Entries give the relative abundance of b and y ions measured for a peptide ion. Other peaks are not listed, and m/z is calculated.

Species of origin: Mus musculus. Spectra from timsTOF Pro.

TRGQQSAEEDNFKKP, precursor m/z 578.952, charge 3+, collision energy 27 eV
315.178(514) = b3
329.667(471) = b6++
372.261(232) = y3
429.707(689) = b8++
443.236(387) = b4
503.746(457) = y8++
539.264(689) = y9++
571.295(387) = b5
633.372(506) = y5
646.810(626) = y11++
658.327(338) = b6
729.364(506) = b7
739.350(408) = y13++
748.399(999) = y6
810.392(457) = b14++
858.406(70) = b8
877.441(289) = y7
987.449(253) = b9
1006.484(471) = y8
1077.521(239) = y9

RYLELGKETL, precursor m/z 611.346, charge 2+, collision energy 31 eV
433.256(666) = b3
547.309(987) = y5
562.298(333) = b4
660.393(925) = y6
675.382(789) = b5
732.404(641) = b6
789.435(765) = y7
860.499(999) = b7
989.541(789) = b8

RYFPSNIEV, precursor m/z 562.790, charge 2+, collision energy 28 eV
360.213(368) = y3
467.240(601) = b3
651.325(390) = b5
658.341(533) = y6
765.368(999) = b6
878.452(443) = b7
1007.495(300) = b8

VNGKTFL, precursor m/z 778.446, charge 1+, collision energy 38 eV
399.235(999) = b4
500.283(434) = b5
508.313(237) = y4
565.334(986) = y5
647.351(986) = b6
679.377(723) = y6

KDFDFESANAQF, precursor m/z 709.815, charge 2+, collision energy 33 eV
479.225(584) = y4
506.225(999) = b4
653.293(895) = b5
782.336(986) = b6
869.368(623) = b7
913.405(493) = y8
940.405(597) = b8

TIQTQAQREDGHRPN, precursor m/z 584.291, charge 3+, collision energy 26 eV
444.245(441) = b4
580.295(551) = y5
590.284(337) = y10++
654.314(493) = y11++
695.322(467) = y6
704.837(383) = y12++
761.379(753) = b13++
768.867(999) = y13++
771.400(350) = b7
825.409(603) = y14++

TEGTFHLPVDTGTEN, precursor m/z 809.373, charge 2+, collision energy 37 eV
363.151(306) = y3
389.167(450) = b4
420.173(275) = y4
521.220(549) = y5
636.247(306) = y6
673.294(275) = b6
735.316(312) = y7
786.378(999) = b7
832.368(456) = y8
883.431(437) = b8
945.452(237) = y9
982.499(387) = b9
1097.526(306) = b10

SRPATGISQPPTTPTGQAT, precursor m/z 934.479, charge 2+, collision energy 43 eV
513.278(328) = b5
574.283(500) = y6
675.331(293) = y7
683.383(257) = b7
770.416(143) = b8
898.474(999) = b9
970.484(442) = y10
1092.580(185) = b11

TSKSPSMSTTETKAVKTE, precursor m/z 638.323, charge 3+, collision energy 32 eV
338.205(670) = y6++
377.203(962) = y3
404.214(268) = b4
503.774(707) = y9++
547.309(682) = y5
554.298(792) = y10++
588.299(877) = b6
675.404(779) = y6
706.851(999) = y13++
719.348(366) = b14++
755.377(585) = y14++
768.882(658) = b15++
776.451(439) = y7
798.893(889) = y15++
806.371(244) = b8
862.940(792) = y16++
905.494(999) = y8
1006.542(512) = y9

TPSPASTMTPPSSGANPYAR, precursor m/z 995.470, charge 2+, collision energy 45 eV
454.230(624) = b5
506.272(958) = y4
541.262(999) = b6
642.309(597) = b7
691.352(250) = y6
748.374(721) = y7
773.350(666) = b8
835.406(943) = y8
874.398(777) = b9
971.450(999) = b10
1019.490(680) = y10

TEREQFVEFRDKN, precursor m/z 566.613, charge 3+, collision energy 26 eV
340.180(563) = y5++
376.183(260) = y3
387.199(388) = b3
396.188(430) = b6++
404.701(745) = y6++
445.722(999) = b7++
510.243(454) = b8++
516.241(363) = b4
527.769(242) = y8++
532.284(151) = y4
591.799(369) = y9++
644.300(975) = b5
661.828(394) = b10++
679.352(61) = y5
719.341(321) = b11++
734.371(381) = y11++
783.389(533) = b12++
791.368(648) = b6
798.892(442) = y12++
808.395(618) = y6
890.437(194) = b7
907.463(230) = y7
1019.479(266) = b8
1054.532(254) = y8

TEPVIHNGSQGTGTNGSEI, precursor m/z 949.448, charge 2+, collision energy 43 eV
348.177(844) = y3
405.198(999) = y4
427.219(785) = b4
519.241(904) = y5
540.303(595) = b5
620.289(571) = y6
677.310(987) = y7
778.358(357) = y8
791.405(274) = b7
835.379(274) = y9
848.426(595) = b8
935.458(380) = b9
963.438(488) = y10
1050.470(488) = y11
1063.517(749) = b10

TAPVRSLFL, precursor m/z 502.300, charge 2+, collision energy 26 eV
392.254(323) = y3
612.346(93) = b6
635.388(274) = y5
725.430(387) = b7
734.456(201) = y6
831.509(999) = y7
872.499(196) = b8
902.546(353) = y8

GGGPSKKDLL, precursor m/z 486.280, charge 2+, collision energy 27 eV
484.251(959) = b6
488.308(329) = y4
612.346(710) = b7
703.435(552) = y6
727.373(999) = b8
800.488(145) = y7
840.457(749) = b9
857.509(749) = y8